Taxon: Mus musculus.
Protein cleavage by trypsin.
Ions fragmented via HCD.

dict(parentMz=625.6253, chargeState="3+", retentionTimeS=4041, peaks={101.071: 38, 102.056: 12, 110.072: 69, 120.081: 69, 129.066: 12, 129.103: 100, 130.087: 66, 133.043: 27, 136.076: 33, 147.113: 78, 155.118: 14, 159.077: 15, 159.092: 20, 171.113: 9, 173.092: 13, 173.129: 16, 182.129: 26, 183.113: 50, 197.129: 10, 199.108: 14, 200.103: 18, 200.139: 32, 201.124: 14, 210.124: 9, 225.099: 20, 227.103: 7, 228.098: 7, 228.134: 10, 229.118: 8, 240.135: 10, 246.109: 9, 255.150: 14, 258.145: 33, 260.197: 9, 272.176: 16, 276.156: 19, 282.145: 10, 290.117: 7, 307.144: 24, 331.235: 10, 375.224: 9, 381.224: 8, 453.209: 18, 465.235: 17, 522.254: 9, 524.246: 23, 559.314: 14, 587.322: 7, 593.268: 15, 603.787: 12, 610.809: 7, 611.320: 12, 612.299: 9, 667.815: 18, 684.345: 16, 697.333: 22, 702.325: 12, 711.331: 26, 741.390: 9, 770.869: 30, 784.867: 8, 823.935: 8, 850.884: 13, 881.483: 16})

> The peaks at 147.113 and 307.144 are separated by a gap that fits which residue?
It works out to 160.031, which fits cysteine (C) with carbamidomethylation (residue mass 160.031).

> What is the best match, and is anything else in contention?
1. (pyro)-QLRNYRDNYQSFC(cam)K, 99%

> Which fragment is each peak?
y1-H2O	129.10
y1	147.11
Imm-F	120.08
y1-NH3	130.09
Imm-Q	101.07
Imm-Y	136.08
Imm-C(cam)	133.04
b11²⁺	711.33
y2	307.14
b10²⁺	667.82
b7²⁺	465.24
b11-H2O²⁺	702.33
b9²⁺	603.79
a2	197.13
b8²⁺	522.25
b12²⁺	784.87
b3	381.22
y2-NH3	290.12

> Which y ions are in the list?
y1 and y2.

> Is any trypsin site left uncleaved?
missed=2; after R3 and R6.